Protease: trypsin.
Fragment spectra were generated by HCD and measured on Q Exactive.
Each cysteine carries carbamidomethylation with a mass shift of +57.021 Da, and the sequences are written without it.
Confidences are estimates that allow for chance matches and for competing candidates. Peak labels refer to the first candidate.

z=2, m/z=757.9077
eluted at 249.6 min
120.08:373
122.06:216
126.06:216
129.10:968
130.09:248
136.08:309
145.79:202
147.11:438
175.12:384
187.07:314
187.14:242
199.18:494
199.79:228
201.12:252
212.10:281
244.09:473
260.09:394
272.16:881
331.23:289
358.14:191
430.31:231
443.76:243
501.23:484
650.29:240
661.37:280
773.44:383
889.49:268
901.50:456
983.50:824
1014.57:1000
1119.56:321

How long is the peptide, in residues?
Length: 14 residues.

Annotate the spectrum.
{"y1 +K": 147.11, "y3 +AL": 331.23, "y4 +V": 430.31, "y7 +IDD": 773.44, "y8 +Q": 901.50, "y9 +L": 1014.57, "b3 +SGD": 260.09, "b5 +QL": 501.23, "y1-H2O": 129.10, "y1-NH3": 130.09}

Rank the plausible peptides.
SGDQLLQIDDVALK (99%)

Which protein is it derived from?
PDZ domain-containing protein (TRIADDRAFT_27973, B3S1C8, Trichoplax adhaerens), residues 300 to 313.